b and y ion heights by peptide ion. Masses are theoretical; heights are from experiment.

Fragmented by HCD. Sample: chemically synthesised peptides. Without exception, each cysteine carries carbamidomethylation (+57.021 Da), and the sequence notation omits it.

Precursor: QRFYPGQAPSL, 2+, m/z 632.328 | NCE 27
132.102	12	y1
219.134	68	y2
285.167	15	b2
316.187	879	y3
346.679	9	b5^2+
387.224	140	y4
432.235	16	b3
439.219	105	b7^2+
474.738	128	b8^2+
523.264	42	b9^2+
566.780	23	b10^2+
595.299	230	b4
669.357	137	y7
692.352	10	b5
749.373	39	b6
832.420	11	y8
877.432	246	b7
948.469	999	b8
1132.553	11	b10

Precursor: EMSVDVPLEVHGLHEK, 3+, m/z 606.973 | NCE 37
147.113	223	y1
261.090	159	b2
276.155	99	y2
348.122	63	b3
360.693	92	y6^2+
410.227	69	y7^2+
413.214	254	y3
474.749	134	y8^2+
526.298	82	y4
531.291	199	y9^2+
579.817	999	y10^2+
583.320	468	y5
629.351	73	y11^2+
720.379	458	y6
819.447	282	y7
948.490	389	y8
1061.574	198	y9
1158.627	695	y10
1372.722	52	y12

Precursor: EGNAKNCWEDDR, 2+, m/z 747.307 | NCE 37
175.119	703	y1
187.071	221	b2
290.146	999	y2
301.114	430	b3
372.151	68	b4
405.173	139	y3
534.215	103	y4
720.295	307	y5
880.325	406	y6
994.368	605	y7
1122.463	107	y8

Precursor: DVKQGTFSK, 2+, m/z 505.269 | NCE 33
147.113	999	y1
234.145	421	y2
381.213	191	y3
398.222	668	y7^2+
447.756	547	y8^2+
471.256	174	b4
539.282	591	y5
667.341	813	y6
795.436	711	y7

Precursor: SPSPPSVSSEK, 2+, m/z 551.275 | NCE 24
147.113	172	y1
185.092	754	b2
272.124	522	b3
367.190	94	y7^2+
369.177	100	b4
415.716	830	y8^2+
450.219	755	y4
459.232	999	y9^2+
507.759	435	y10^2+
549.288	222	y5
636.320	66	y6
733.373	350	y7
830.425	850	y8
917.457	470	y9

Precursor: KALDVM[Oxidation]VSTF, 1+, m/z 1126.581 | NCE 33
200.139	62	b2
313.223	272	b3
428.250	686	b4
527.319	999	b5
674.354	634	b6
773.423	519	b7
860.455	245	b8
961.502	130	b9

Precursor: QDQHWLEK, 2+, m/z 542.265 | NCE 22
147.113	999	y1
244.093	564	b2
276.155	779	y2
372.151	156	b3
389.239	616	y3
420.722	693	y6^2+
469.212	139	b7^2+
478.235	419	y7^2+
509.210	147	b4
575.319	988	y4
712.378	961	y5
808.374	494	b6
840.436	848	y6
937.416	784	b7
955.463	459	y7

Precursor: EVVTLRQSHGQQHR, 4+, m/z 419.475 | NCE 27
175.119	49	y1
229.118	9	b2
284.651	2	y4^2+
312.178	20	y2
313.162	41	y5^2+
378.527	32	y9^3+
381.691	22	y6^2+
416.222	134	y10^3+
425.207	8	y7^2+
429.234	2	b4
440.236	40	y3
449.904	999	y11^3+
455.241	7	b12^3+
482.927	718	y12^3+
489.237	7	y8^2+
500.927	2	b13^3+
515.950	27	y13^3+
567.287	15	y9^2+
568.295	30	y4
618.328	2	b11^2+
623.829	32	y10^2+
625.316	95	y5
674.353	55	y11^2+
723.887	3	y12^2+
762.375	4	y6